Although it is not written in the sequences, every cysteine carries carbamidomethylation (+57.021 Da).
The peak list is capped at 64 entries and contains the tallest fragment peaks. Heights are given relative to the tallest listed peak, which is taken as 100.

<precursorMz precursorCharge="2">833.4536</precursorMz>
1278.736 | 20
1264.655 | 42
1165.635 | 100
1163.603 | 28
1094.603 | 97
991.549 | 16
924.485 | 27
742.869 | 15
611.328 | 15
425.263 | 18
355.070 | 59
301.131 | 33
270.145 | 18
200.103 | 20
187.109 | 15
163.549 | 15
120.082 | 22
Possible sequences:
- AQTSIAGLAEIADHLR	very likely
Modifications: none
Calculated monoisotopic mass: 1664.8846 Da
Error: +4.8 ppm
Cleavages seen: 7 of 15
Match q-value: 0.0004
Protein's organism: Brucella abortus
Observed mass: 1664.893 Da
What each peak is: b2 at 200.103; y3 at 425.263; y5 at 611.328; y8 at 924.485; y10 at 1094.603; y11 at 1165.635; y12 at 1278.736

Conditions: The sample analysed here came from Brucella abortus. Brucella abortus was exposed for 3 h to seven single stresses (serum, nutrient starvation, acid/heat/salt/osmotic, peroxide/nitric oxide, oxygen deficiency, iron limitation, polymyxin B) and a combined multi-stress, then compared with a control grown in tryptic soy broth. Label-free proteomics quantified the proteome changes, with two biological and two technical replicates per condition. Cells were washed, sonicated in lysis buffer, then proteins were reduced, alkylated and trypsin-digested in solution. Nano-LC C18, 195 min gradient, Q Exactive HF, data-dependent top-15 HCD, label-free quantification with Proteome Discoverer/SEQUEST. The sample: strain: 104-M; material: cells. The protease here was trypsin.